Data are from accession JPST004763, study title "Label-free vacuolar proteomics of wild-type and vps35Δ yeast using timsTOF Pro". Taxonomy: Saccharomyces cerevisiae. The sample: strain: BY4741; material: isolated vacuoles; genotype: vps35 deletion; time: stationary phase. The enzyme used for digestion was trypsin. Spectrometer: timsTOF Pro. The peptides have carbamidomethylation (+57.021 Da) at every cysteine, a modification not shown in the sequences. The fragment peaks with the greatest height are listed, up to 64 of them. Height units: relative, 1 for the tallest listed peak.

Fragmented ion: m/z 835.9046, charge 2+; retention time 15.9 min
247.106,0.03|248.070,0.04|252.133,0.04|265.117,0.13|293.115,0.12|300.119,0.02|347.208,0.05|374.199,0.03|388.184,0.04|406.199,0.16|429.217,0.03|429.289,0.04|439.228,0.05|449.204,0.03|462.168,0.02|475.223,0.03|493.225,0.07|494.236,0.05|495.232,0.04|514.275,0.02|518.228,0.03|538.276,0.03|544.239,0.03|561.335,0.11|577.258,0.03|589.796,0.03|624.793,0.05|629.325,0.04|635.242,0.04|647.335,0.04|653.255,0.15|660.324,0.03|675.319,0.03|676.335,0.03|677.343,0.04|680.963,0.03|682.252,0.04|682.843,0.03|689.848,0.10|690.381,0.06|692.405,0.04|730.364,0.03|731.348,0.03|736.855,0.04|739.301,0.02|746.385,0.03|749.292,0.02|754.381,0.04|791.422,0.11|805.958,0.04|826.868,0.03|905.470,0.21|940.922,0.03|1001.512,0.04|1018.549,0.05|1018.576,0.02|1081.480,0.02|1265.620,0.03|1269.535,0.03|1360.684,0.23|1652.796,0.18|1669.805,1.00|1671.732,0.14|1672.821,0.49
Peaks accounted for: 347.208: y_3 +ATR | 561.335: y_5 +TI | 690.381: y_6 +E | 791.422: y_7 +T | 905.470: y_8 +N | 1018.549: y_9 +I | 589.796: y_10++ +C | 1265.620: y_11 +S | 689.848: y_12++ +L | 754.381: y_13++ +E | 293.115: b_2 +YE | 406.199: b_3 +L | 493.225: b_4 +S | 653.255: b_5 +C | 1001.512: y_9-NH3 | 624.793: y_11-NH3++ | 1360.684: y_12-H2O | 388.184: b_3-H2O | 475.223: b_4-H2O | 635.242: b_5-H2O | 265.117: a_2
Sequence: YELSCINTETIATR
Match probability: 0.99
Modified residues: only the fixed ones; Formula: C70H115N19O26S; Precursor error: -2.1 ppm; Cleavages seen: 10 of 13; Protein: Transcriptional regulatory protein DEP1 (DEP1, P31385); Species: Saccharomyces cerevisiae; Observed mass: 1669.795 Da